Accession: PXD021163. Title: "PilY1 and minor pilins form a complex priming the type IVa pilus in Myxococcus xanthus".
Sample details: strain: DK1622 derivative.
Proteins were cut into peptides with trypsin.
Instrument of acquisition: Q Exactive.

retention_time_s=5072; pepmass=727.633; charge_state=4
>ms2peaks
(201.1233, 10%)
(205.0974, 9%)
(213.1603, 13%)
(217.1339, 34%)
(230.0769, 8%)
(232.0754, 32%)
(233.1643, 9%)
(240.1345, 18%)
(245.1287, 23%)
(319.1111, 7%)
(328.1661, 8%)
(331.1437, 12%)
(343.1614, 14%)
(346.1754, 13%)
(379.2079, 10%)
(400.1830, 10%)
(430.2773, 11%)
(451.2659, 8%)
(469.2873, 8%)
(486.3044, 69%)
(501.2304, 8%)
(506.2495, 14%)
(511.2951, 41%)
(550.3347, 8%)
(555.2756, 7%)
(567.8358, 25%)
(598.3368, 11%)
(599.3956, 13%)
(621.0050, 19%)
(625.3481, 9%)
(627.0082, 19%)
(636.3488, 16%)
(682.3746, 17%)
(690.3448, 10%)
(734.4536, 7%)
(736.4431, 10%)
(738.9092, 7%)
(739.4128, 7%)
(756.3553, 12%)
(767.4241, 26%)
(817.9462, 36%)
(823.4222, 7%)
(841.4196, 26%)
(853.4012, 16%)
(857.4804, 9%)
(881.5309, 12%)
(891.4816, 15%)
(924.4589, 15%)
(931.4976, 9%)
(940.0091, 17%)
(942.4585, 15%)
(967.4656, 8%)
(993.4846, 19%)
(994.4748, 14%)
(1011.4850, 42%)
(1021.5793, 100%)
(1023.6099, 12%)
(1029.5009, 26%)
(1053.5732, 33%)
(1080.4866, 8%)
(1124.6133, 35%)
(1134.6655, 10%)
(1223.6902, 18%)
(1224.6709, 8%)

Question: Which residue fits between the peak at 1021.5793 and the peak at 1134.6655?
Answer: The gap comes to 113.0862. The residue that fits is leucine or isoleucine (L/I), residue mass 113.0841.

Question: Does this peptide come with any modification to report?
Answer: No modifications to list.

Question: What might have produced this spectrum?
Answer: VIFHTAGDTSPFTGLNDLPSTHLPLTR
Probability: 99%

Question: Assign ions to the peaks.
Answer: {"213.1603": "b2", "217.1339": "internal PF-28", "230.0769": "internal ND", "245.1287": "internal PF", "328.1661": "internal PFT-18", "343.1614": "internal LND", "346.1754": "internal PFT", "400.1830": "internal GLND", "486.3044": "y4", "506.2495": "b10-18^2+", "511.2951": "y9^2+", "567.8358": "y10^2+", "598.3368": "b5", "599.3956": "y5", "625.3481": "y11^2+", "627.0082": "y17^3+", "682.3746": "y12^2+", "736.4431": "y6", "738.9092": "y13^2+", "739.4128": "y13^2+ isotope", "767.4241": "y14^2+", "817.9462": "y15^2+", "841.4196": "b8", "891.4816": "y16^2+", "924.4589": "b9-18", "931.4976": "y17-17^2+", "940.0091": "y17^2+", "942.4585": "b9", "1011.4850": "b10-18", "1021.5793": "y9", "1029.5009": "b10", "1134.6655": "y10"}

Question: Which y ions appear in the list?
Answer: y4, y5, y6, y9, y10, y11, y12, y13, y14, y15, y16 and y17.